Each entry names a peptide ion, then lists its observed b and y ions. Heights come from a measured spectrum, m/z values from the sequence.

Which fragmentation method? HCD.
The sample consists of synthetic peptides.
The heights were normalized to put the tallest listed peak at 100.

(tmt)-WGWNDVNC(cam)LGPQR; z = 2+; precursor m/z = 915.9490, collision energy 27
[888.420, 100] (b5+)
[943.478, 100] (y8+)
[1415.648, 75] (y12+)
[416.250, 50] (b1+)

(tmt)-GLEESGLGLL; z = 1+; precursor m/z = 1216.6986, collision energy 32
[658.361, 100] (b4+)
[802.414, 98] (b6+)
[972.520, 98] (b8+)
[529.318, 89] (b3+)
[915.498, 79] (b7+)
[1085.604, 61] (b9+)
[745.393, 60] (b5+)
[400.276, 46] (b2+)
[287.192, 27] (b1+)
[245.186, 1] (y2+)
[302.207, 1] (y3+)
[559.345, 1] (y6+)

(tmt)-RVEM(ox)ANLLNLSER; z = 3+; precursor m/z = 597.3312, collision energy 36
[618.321, 100] (y5+)
[731.405, 76] (y6+)
[175.119, 52] (y1+)
[473.753, 34] (b6++)
[307.695, 31] (b3++)
[530.295, 31] (b7++)
[643.858, 28] (b9++)
[844.489, 28] (y7+)
[504.278, 24] (y4+)
[391.194, 21] (y3+)
[958.532, 17] (y8+)
[1029.569, 17] (y9+)
[586.837, 14] (b8++)
[946.498, 10] (b6+)
[193.639, 7] (b1++)
[381.212, 7] (b4++)
[304.162, 3] (y2+)
[614.382, 3] (b3+)
[700.400, 3] (b10++)
[1059.582, 3] (b7+)

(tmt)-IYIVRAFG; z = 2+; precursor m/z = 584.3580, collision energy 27
[437.789, 100] (b5++)
[343.254, 89] (b1+)
[825.462, 87] (y7+)
[546.842, 66] (b7++)
[619.402, 49] (b3+)
[223.108, 29] (y2+)
[473.308, 26] (b6++)
[718.470, 23] (b4+)
[506.318, 18] (b2+)
[662.398, 16] (y6+)
[549.314, 9] (y5+)

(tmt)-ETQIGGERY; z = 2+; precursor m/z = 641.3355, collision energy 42
[588.319, 100] (b3+)
[359.213, 35] (b1+)
[460.260, 32] (b2+)
[923.458, 30] (y8+)
[758.425, 24] (b5+)
[338.182, 23] (y2+)
[815.446, 22] (b6+)
[701.403, 21] (b4+)
[944.489, 21] (b7+)
[581.268, 17] (y5+)
[694.352, 11] (y6+)
[182.081, 7] (y1+)
[822.410, 7] (y7+)
[524.246, 5] (y4+)
[467.225, 4] (y3+)
[550.799, 4] (b8++)

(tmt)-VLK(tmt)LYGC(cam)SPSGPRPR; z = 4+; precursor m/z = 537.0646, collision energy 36
[456.836, 100] (b4++)
[690.410, 79] (b8++)
[566.878, 71] (b6++)
[646.894, 62] (b7++)
[400.294, 50] (b3++)
[606.340, 47] (y14+++)
[538.368, 45] (b5++)
[657.713, 37] (b14+++)
[383.720, 31] (y7++)
[175.119, 30] (y1+)
[329.239, 29] (b1+)
[272.172, 28] (y2+)
[535.762, 27] (y10++)
[617.293, 27] (y11++)
[766.432, 23] (y7+)
[673.835, 17] (y12++)
[568.645, 14] (y13+++)
[442.323, 12] (b2+)
[669.379, 12] (y6+)
[263.166, 11] (y4++)
[291.677, 11] (y5++)
[427.236, 11] (y8++)
[525.326, 10] (y4+)
[582.347, 9] (y5+)
[625.362, 9] (b13+++)
[853.464, 8] (y8+)
[909.006, 8] (y14++)
[782.452, 7] (b10++)
[1070.516, 7] (y10+)
[507.251, 5] (y9++)
[810.963, 4] (b11++)
[859.489, 4] (b12++)
[1013.495, 3] (y9+)
[1233.579, 3] (y11+)
[335.193, 2] (y6++)
[852.464, 2] (y13++)

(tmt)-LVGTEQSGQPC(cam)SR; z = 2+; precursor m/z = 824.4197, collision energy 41
[343.254, 100] (b1+)
[519.234, 35] (y4+)
[442.323, 34] (b2+)
[175.119, 28] (y1+)
[729.434, 21] (b5+)
[1206.517, 19] (y11+)
[499.344, 18] (b3+)
[600.392, 17] (b4+)
[1305.585, 17] (y12+)
[919.405, 15] (y8+)
[262.151, 12] (y2+)
[704.314, 11] (y6+)
[857.493, 11] (b6+)
[791.346, 10] (y7+)
[1001.547, 7] (b8+)
[944.525, 6] (b7+)
[1048.448, 6] (y9+)
[1129.605, 6] (b9+)
[1149.495, 4] (y10+)
[422.182, 3] (y3+)
[647.293, 3] (y5+)
[460.206, 1] (y8++)

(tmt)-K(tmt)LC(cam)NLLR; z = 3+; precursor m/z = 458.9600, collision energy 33
[487.797, 100] (b4++)
[544.339, 79] (b5++)
[175.119, 78] (y1+)
[600.881, 46] (b6++)
[294.218, 19] (b1++)
[350.760, 17] (b2++)
[430.775, 17] (b3++)
[788.445, 10] (y6+)
[675.361, 9] (y5+)
[401.287, 6] (y3+)
[515.330, 5] (y4+)
[288.203, 4] (y2+)
[974.586, 1] (b4+)

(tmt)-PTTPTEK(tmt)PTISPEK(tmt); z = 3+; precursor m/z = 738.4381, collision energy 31
[607.363, 100] (b7++)
[842.998, 64] (y11++)
[1000.588, 62] (y7+)
[689.403, 61] (y4+)
[602.371, 50] (y3+)
[806.472, 48] (b11++)
[762.956, 45] (b10++)
[679.426, 42] (y8++)
[376.276, 40] (y1+)
[706.414, 40] (b9++)
[529.318, 36] (b3+)
[856.461, 26] (b6+)
[919.519, 19] (b13++)
[893.522, 17] (y12++)
[428.271, 16] (b2+)
[802.487, 14] (y5+)
[944.046, 11] (y13++)
[655.890, 5] (b8++)
[727.419, 5] (b5+)
[505.318, 4] (y2+)
[743.948, 4] (y9++)
[794.472, 4] (y10++)
[1213.719, 4] (b7+)
[500.797, 3] (y7++)
[301.689, 1] (y3++)

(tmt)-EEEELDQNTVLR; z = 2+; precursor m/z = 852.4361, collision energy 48
[175.119, 100] (y1+)
[746.341, 75] (b4+)
[359.213, 60] (b1+)
[617.298, 51] (b3+)
[488.255, 43] (b2+)
[974.452, 29] (b6+)
[730.421, 25] (y6+)
[288.203, 18] (y2+)
[859.425, 13] (b5+)
[387.271, 11] (y3+)
[488.319, 6] (y4+)
[602.362, 5] (y5+)
[845.448, 3] (y7+)
[1102.510, 3] (b7+)
[1216.553, 2] (b8+)
[958.532, 1] (y8+)
[1087.574, 1] (y9+)

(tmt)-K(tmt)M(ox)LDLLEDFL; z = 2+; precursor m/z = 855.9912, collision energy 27
[716.910, 100] (b8++)
[790.444, 52] (b9++)
[659.396, 27] (b7++)
[594.875, 18] (b6++)
[538.333, 8] (b5++)
[279.170, 5] (y2+)
[962.575, 3] (b4+)
[587.428, 2] (b1+)
[749.408, 2] (y6+)
[1075.659, 2] (b5+)
[1188.743, 2] (b6+)
[1317.785, 2] (b7+)
[1432.812, 2] (b8+)
[523.240, 1] (y4+)